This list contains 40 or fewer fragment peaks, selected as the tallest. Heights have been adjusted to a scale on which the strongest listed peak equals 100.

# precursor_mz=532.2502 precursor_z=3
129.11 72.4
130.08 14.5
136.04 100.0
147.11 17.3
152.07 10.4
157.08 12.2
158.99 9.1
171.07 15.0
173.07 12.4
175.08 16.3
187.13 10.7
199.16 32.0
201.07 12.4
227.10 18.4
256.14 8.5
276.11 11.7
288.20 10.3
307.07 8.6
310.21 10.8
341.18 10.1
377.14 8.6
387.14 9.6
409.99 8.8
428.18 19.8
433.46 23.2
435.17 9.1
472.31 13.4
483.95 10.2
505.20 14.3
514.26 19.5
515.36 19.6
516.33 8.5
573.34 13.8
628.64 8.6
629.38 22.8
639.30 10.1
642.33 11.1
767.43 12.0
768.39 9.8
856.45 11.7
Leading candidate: not identified

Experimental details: Sample source (organism): Mus musculus. Spectra were acquired on Orbitrap Fusion Lumos. Fragment tolerance: 0.5 m/z.